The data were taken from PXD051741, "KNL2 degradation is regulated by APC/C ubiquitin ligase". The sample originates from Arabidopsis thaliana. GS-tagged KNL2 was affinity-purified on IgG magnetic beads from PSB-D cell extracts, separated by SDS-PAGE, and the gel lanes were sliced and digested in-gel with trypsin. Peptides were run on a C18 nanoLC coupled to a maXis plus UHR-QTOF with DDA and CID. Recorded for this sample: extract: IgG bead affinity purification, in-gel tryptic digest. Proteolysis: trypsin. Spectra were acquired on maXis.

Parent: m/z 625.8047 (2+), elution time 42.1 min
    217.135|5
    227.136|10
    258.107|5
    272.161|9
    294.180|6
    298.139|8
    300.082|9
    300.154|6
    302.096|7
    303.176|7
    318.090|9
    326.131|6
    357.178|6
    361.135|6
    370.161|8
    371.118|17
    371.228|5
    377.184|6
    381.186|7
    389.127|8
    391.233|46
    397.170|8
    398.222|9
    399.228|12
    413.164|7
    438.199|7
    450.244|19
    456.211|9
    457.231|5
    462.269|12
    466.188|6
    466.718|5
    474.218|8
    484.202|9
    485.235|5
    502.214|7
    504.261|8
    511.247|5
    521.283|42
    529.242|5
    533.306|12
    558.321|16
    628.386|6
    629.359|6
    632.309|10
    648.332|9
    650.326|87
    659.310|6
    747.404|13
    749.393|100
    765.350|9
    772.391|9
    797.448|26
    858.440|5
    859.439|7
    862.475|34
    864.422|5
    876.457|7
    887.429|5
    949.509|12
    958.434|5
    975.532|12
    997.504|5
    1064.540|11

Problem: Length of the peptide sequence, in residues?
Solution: The peptide has 12 residues.

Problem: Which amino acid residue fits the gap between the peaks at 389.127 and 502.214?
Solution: The gap equals 113.087 and corresponds to leucine or isoleucine (L/I), which has a residue mass of 113.084.

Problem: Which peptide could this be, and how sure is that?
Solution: ADDSLVEAGFAR [99%]

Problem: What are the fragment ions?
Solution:
258.11	int EAG
300.08	int DDS-H2O
300.15	int VEA
302.10	b3
318.09	int DDS
357.18	int VEAG
361.14	a4
371.12	b4-H2O
389.13	b4
450.24	y4
474.22	a5
484.20	b5-H2O
502.21	b5
504.26	y5-NH3
521.28	y5
632.31	y6-H2O
650.33	y6
749.39	y7
862.48	y8
949.51	y9
1064.54	y10